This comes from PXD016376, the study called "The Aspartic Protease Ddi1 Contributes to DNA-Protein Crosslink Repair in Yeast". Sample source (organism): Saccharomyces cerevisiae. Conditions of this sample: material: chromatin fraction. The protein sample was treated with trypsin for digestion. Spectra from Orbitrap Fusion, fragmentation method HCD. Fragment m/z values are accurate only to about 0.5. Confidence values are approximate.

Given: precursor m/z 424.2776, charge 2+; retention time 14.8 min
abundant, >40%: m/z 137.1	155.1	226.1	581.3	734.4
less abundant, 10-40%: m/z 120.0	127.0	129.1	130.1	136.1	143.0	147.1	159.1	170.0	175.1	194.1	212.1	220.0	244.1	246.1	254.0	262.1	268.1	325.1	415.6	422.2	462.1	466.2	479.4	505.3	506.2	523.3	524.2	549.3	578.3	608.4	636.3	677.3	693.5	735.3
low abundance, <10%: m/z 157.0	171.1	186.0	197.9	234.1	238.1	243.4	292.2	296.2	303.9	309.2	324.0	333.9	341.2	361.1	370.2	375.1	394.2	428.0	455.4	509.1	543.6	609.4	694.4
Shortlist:
#1 R[+10.0083]AAITLGK[+8.0142] - 99%
Mods: a heavy SILAC label on R1 and a heavy SILAC label on K8; Formula: C24[13C]12H68N6[15N]6O10; Monoisotopic mass: 846.5406 Da; Cleavages seen: 7 of 7; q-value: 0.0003; From protein: Inclusion body clearance protein IML2 (IML2, P47031); Location: 93-100; Precursor neutral mass: 846.541 Da; Order not shown by the fragments: none
Ion assignments: y1-H2O at 137.1; y1 at 155.1; y2-H2O at 194.1; y2 at 212.1; b2-H2O at 220.0; b2 at 238.1; b3-NH3 at 292.2; b3 at 309.2; y3 at 325.1; y7²⁺ at 341.2; b4 at 422.2; b5-H2O at 505.3; b5 at 523.3; b5 isotope at 524.2; b6 at 636.3; b7 at 693.5